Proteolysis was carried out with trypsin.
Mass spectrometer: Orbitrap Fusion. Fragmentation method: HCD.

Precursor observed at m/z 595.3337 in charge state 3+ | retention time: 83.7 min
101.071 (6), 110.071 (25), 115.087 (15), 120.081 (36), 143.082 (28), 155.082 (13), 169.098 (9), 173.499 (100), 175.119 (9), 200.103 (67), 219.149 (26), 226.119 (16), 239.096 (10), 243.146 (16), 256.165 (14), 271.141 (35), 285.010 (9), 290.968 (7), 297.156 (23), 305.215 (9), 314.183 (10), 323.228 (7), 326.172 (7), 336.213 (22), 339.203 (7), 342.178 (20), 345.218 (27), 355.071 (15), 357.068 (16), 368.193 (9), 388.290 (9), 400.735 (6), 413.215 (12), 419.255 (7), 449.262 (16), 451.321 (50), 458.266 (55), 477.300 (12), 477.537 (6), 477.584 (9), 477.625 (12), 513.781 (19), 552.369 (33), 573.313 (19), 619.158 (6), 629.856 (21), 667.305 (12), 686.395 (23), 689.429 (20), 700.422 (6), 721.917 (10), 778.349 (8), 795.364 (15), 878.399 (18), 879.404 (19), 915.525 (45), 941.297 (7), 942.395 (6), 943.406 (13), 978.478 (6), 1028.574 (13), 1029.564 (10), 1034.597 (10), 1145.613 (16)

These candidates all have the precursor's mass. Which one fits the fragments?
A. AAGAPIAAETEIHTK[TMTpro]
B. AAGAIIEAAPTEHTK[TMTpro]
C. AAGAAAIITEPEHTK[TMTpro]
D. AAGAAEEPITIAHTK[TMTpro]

Candidate C, AAGAAAIITEPEHTK[TMTpro]. How many b and y ions match? 8 for A, 7 for B, 16 for C and 9 for D.

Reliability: 0.99
Peak labels: y1 (451.321), y2 (552.369), y3 (689.429), y3 2+ (345.218), y5 (915.525), y5 2+ (458.266), y7 (1145.613), y7 2+ (573.313), y8 2+ (629.856), y9 2+ (686.395), y10 2+ (721.917), b2 (143.082), b3 (200.103), b4 (271.141), b5 (342.178), b6 (413.215), y3-H2O 2+ (336.213), y4-H2O 2+ (400.735), y5-H2O 2+ (449.262), y6-H2O 2+ (513.781), a2 (115.087), a4 (243.146), a5 (314.183), int(AAI) (256.165), H immonium (110.071), cleaved tag (305.215)